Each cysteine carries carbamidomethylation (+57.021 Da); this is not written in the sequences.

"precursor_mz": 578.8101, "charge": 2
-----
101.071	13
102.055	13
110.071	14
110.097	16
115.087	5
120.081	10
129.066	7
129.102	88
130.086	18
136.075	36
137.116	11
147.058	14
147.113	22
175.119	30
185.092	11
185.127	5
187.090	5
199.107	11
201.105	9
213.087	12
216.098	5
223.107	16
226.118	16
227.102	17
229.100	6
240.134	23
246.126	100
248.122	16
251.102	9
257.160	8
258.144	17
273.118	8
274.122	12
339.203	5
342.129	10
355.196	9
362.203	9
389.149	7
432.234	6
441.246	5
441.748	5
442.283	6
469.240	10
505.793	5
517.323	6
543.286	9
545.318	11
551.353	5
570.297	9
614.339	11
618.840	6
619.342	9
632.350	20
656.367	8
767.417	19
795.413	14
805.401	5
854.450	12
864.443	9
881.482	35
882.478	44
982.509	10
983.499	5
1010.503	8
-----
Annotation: 101.071 imm. Q; 120.081 imm. F; 129.102 y1-H2O; 130.086 y1-NH3; 136.075 imm. Y; 147.113 y1; 257.160 y2-H2O; 258.144 y2-NH3; 362.203 y3; 432.234 b4; 517.323 a5; 545.318 b5; 570.297 prec-NH3²⁺; 614.339 b6-H2O; 632.350 b6; 767.417 a7; 795.413 b7; 982.509 a9; 1010.503 b9
Peptide candidates:
1) RGAFLSYSQK - 0.99
Modifications: none
Monoisotopic mass: 1155.6037 Da
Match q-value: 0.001
Protein: DNA-directed RNA polymerase I subunit RPA1 (POLR1A, O95602)
Position in protein: 1086-1095
Protein's organism: Homo sapiens
Neutral mass: 1155.606 Da
Residues whose order the peaks leave open: R1-F4, S8-Q9

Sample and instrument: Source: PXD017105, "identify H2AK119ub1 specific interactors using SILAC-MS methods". The sample material stems from Homo sapiens. Recorded for this sample: strain: HEK293T; material: nuclear extract pull-down; extract: mononucleosome pull-down, in-gel digest; bait: H2AK119ub1 mononucleosome and unmodified H2A mononucleosome mixed. The digest was prepared with trypsin. The instrument was Q Exactive, and the fragmentation method was HCD.